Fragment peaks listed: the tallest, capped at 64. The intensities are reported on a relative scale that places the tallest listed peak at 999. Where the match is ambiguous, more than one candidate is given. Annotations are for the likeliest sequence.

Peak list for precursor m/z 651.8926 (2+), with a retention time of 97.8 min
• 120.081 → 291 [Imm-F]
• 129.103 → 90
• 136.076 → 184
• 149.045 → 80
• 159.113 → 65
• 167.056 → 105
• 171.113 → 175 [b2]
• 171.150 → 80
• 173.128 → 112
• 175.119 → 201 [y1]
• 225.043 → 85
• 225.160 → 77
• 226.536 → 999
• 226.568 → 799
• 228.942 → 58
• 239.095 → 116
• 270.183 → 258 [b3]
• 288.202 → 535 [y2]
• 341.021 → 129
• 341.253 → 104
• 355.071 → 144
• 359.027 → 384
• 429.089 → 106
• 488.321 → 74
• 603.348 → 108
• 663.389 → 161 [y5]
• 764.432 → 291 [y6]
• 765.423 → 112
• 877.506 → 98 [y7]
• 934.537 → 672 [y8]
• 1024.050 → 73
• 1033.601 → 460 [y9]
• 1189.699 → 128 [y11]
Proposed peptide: IGVVGLTLFDLR
Conf.: 99%
Close rivals: none
PTMs: none; Formula: C61H103N15O16; Calculated mass: 1301.7707 Da; Precursor error: -0.1 ppm; Share of listed intensity explained: 44%; Cleavages seen: 9 of 11; Observed mass: 1301.771 Da

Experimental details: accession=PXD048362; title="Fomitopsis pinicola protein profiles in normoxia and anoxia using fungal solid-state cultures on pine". The sample originates from Fomitopsis pinicola. Proteolysis was carried out with trypsin. Recorded on Orbitrap Exploris 480.